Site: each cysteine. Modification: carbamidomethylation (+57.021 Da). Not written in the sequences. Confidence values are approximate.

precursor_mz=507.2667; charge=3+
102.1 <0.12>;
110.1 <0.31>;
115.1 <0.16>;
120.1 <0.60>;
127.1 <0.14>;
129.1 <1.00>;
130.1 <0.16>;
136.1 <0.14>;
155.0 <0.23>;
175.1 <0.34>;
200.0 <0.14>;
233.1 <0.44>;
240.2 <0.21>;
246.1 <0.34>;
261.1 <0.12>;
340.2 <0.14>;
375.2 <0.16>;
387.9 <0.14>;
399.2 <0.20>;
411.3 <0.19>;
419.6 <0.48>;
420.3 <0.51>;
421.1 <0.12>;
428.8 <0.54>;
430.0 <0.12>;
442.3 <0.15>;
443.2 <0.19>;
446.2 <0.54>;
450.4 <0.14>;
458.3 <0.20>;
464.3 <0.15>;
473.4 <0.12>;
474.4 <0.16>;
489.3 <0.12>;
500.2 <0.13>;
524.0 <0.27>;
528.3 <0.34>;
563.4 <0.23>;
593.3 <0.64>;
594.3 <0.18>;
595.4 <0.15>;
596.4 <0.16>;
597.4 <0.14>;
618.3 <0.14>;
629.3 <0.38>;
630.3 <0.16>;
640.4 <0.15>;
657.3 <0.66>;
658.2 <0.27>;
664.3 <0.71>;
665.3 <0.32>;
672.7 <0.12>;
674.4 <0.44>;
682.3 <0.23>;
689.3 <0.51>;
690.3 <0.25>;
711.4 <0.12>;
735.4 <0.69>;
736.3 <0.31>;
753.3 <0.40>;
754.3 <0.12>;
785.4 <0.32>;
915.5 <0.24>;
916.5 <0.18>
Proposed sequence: RIEEEKAAFAEAR (confidence 50%); or RLEEEKAAFAEAR (confidence 50%)
Peaks accounted for, taking the likeliest candidate:
m/z 175.1: y1
m/z 246.1: y2
m/z 375.2: y3
m/z 446.2: y4
m/z 593.3: y5
m/z 664.3: y6
m/z 735.4: y7
m/z 682.3: y12++
m/z 399.2: b3
m/z 200.0: b3++
m/z 528.3: b4
m/z 657.3: b5
m/z 785.4: b6
m/z 428.8: b7++
m/z 464.3: b8++
m/z 129.1: a1
m/z 500.2: a4
m/z 120.1: imm. F
m/z 594.3: y5 isotope
m/z 658.2: b5 isotope
m/z 665.3: y6 isotope
m/z 736.3: y7 isotope

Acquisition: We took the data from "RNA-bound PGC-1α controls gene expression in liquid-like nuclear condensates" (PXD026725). The origin of the sample is Mus musculus. Proteins were cut into peptides with trypsin. Fragment m/z values are accurate only to about 0.5.